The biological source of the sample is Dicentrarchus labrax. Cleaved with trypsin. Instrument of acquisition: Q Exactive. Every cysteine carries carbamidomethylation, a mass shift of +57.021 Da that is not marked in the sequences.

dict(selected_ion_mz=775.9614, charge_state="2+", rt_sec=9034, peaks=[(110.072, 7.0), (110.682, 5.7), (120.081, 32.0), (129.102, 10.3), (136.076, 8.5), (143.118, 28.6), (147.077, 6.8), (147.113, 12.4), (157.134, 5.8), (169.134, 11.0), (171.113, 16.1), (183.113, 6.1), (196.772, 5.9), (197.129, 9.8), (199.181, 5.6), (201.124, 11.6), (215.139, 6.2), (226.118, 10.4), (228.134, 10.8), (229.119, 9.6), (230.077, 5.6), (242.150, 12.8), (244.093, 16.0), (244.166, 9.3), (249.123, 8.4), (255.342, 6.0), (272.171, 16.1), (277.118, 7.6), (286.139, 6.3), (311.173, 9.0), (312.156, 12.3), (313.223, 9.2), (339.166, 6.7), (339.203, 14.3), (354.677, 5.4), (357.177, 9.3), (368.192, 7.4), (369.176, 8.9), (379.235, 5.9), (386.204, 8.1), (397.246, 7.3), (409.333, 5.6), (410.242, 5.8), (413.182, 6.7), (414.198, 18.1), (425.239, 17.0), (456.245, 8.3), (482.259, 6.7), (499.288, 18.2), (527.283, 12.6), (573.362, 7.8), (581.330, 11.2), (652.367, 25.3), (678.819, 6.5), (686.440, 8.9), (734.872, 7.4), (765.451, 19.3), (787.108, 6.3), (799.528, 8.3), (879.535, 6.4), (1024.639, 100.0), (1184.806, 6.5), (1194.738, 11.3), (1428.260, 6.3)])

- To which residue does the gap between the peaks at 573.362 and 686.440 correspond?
  A gap of 113.078 fits leucine or isoleucine (L/I), residue mass 113.084.

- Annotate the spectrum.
  m/z 147.113: y1
m/z 573.362: y5
m/z 686.440: y6
m/z 799.528: y7
m/z 1024.639: y9
m/z 1194.738: y11
m/z 244.093: b3
m/z 357.177: b4
m/z 414.198: b5
m/z 527.283: b6
m/z 129.102: y1-H2O
m/z 339.166: b4-H2O
m/z 386.204: a5
m/z 499.288: a6
m/z 228.134: int. GLG
m/z 286.139: int. DGL
m/z 339.203: int. IPQ
m/z 581.330: int. PQLLE
m/z 652.367: int. PQLLEA

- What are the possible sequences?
  ADGLGIPQLLEAILK
Confidence: 99%

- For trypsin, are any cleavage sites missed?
  Zero missed sites.

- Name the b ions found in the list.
  b3, b4, b5 and b6.

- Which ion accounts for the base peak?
  Assignment for m/z 1024.639: y9, i.e. the last 9 residues (PQLLEAILK), charge 1+.